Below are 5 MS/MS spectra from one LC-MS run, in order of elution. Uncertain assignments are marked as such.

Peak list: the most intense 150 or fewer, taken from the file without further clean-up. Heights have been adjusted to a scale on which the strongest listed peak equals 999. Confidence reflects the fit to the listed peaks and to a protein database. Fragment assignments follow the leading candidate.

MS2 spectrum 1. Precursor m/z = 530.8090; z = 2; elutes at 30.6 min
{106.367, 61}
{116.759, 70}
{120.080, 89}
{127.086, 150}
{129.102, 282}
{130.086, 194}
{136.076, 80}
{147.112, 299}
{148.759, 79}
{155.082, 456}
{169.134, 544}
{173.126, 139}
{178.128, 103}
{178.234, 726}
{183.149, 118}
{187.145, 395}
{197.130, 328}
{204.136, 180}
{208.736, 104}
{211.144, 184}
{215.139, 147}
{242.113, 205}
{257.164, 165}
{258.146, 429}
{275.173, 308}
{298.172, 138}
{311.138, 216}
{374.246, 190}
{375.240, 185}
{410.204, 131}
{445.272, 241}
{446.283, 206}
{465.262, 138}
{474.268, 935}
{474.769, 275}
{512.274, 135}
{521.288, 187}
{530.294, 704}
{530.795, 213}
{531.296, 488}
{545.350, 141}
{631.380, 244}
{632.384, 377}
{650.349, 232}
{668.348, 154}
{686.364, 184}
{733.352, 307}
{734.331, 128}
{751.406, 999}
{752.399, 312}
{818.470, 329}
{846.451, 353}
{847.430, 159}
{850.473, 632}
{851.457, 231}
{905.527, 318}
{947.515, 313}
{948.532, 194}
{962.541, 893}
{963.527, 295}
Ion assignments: 147.112 is y1, 204.136 is y2, 650.349 is y6, 751.406 is y7, 850.473 is y8, 947.515 is y9, 474.268 is y9^2+, 211.144 is b2, 129.102 is y1-H2O, 130.086 is y1-NH3, 465.262 is y9-H2O^2+, 183.149 is a2, 474.769 is y9^2+ isotope
Putative peptide: IPVTTTLMGK
ID confidence: fairly high

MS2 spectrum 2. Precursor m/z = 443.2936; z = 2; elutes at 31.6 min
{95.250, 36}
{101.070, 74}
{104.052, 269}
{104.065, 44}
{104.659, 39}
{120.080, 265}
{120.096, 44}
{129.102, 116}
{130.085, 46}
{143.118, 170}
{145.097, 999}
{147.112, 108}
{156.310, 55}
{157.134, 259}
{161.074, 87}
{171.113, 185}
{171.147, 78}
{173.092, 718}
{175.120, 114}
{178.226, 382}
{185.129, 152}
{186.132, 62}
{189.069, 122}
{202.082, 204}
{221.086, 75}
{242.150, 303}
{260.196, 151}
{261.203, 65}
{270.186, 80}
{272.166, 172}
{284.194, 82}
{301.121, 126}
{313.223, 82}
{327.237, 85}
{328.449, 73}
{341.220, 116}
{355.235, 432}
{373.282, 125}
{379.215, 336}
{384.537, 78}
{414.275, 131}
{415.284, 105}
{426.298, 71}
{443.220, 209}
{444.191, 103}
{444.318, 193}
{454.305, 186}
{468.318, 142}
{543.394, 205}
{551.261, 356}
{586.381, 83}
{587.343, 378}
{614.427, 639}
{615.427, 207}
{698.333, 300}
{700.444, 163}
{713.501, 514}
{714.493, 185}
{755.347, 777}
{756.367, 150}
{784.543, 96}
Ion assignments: 147.112 is y1, 260.196 is y2, 373.282 is y3, 543.394 is y5, 614.427 is y6, 713.501 is y7, 784.543 is y8, 173.092 is b2, 272.166 is b3, 129.102 is y1-H2O, 130.085 is y1-NH3, 145.097 is a2, 242.150 is internal AVA, 341.220 is internal AVAV, 355.235 is internal AVAL, 615.427 is y6 isotope
Putative peptide: TAVAVALIK
ID confidence: fairly high

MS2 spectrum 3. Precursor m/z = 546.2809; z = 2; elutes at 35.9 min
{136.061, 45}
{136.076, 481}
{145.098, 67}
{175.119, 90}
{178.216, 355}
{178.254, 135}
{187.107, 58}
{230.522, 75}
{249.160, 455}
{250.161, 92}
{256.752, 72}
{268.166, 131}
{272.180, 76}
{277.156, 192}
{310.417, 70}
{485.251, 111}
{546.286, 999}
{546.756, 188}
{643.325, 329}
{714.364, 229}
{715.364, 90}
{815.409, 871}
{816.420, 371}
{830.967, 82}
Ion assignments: 175.119 is y1, 485.251 is y3, 643.325 is y5, 714.364 is y6, 815.409 is y7, 277.156 is b2, 249.160 is a2, 546.286 is precursor^2+, 136.076 is imm. Y, 250.161 is a2 isotope, 715.364 is y6 isotope, 816.420 is y7 isotope
Putative peptide: YLTASAYFR
ID confidence: fairly high

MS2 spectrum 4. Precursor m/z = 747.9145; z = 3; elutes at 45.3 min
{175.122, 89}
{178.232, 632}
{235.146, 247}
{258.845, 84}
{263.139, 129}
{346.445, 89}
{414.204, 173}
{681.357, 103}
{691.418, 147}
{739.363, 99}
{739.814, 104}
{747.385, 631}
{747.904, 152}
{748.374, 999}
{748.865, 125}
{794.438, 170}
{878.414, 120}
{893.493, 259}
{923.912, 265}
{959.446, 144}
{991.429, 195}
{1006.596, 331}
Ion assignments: nothing assigned
Putative peptide: unidentified

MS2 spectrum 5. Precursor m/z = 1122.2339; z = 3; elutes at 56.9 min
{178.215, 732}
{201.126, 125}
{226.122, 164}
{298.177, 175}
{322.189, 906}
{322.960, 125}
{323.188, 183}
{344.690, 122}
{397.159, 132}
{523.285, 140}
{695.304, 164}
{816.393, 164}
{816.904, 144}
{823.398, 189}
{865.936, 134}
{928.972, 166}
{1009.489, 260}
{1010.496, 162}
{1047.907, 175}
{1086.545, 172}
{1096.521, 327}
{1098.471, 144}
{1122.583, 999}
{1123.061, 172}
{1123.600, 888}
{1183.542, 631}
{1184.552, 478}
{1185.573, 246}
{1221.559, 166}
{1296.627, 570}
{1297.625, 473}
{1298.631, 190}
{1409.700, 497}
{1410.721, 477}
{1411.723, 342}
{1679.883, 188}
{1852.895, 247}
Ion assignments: 322.189 is y2, 695.304 is y5, 823.398 is y6, 1009.489 is y7, 1096.521 is y8, 1183.542 is y9, 1296.627 is y10, 1409.700 is y11, 226.122 is b3, 523.285 is b6, 928.972 is b19^2+, 201.126 is internal LS, 298.177 is internal PLS, 1010.496 is y7 isotope, 1184.552 is y9 isotope, 1297.625 is y10 isotope, 1298.631 is y10 2nd isotope
Putative peptide: GPAPLSLALEHVNVDGDGNVLLSSWKEEDFR
ID confidence: fairly high

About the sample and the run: Organism: Pyropia haitanensis. Sample details: material: thalli; treatment: hydrated (control). The protease here was trypsin. Data were collected with HCD fragmentation on Orbitrap Fusion Lumos.